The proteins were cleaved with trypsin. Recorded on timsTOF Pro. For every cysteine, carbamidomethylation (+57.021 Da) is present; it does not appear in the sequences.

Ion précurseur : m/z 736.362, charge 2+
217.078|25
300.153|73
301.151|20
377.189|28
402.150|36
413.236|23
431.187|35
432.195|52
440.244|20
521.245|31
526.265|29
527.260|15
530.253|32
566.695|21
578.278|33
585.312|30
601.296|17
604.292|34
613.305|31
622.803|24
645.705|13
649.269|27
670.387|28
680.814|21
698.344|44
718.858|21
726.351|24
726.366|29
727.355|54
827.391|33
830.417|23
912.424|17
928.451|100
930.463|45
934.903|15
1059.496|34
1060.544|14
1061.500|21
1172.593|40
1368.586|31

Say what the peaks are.
y3 +HQR (440.24) | y4 +S (527.26) | y6 +AQ (726.37) | y8 +TT (928.45) | y9 +M (1059.50) | y9 2+ (530.25) | y10 +I (1172.59) | b3 +IDA (300.15) | b4 +I (413.24) | y9-H2O 2+ (521.25) | y10-NH3 2+ (578.28) | y11-H2O 2+ (613.31) | b5-H2O (526.27) | precursor-H2O 2+ (727.36) | int(TAQ) (301.15)

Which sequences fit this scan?
IDAIMTTAQSHQR
Match confidence: 99%

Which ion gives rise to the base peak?
Ion: y8. m/z: 928.451. Corresponds to the last 8 residues (TTAQSHQR), charge 1+.

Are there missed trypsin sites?
No missed sites.

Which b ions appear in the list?
b3 and b4.